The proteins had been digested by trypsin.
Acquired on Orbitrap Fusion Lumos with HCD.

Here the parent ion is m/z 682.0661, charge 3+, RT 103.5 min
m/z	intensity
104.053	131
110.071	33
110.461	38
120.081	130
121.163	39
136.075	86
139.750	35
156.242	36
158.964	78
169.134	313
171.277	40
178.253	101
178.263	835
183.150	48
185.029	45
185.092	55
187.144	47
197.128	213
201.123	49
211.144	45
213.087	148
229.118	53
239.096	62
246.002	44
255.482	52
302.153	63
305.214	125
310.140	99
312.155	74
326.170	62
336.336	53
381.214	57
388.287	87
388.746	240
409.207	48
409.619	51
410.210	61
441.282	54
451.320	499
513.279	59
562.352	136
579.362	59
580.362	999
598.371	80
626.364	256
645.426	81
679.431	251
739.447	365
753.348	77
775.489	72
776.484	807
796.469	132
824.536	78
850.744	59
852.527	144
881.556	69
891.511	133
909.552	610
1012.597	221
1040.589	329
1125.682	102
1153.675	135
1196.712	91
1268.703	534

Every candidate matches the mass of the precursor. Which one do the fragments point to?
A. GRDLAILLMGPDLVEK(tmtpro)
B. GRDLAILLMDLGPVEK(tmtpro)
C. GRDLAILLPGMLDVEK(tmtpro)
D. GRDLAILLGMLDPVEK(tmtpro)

Select D (GRDLAILLGMLDPVEK(tmtpro)). Matched b and y ions: 8 for A, 10 for B, 7 for C and 14 for D.

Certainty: 99%
What each peak is:
580.362: y2
776.484: y4
909.552: b9
1268.703: b12
451.320: y1
739.447: b7
1040.589: b10
169.134: int(PV-CO)
626.364: b6
679.431: y3
388.746: y4++
1012.597: a10
197.128: int(PV)
213.087: int(DP)
852.527: b8
562.352: y2-H2O
1153.675: b11
891.511: y5
104.053: immonium M
305.214: cleaved tag
1125.682: a11
598.371: a6
824.536: a8
312.155: int(DPV)
881.556: a9
302.153: int(LGM)
326.170: int(LDP)
513.279: b5
185.092: int(DP-CO)
229.118: int(DL)
201.123: int(DL-CO)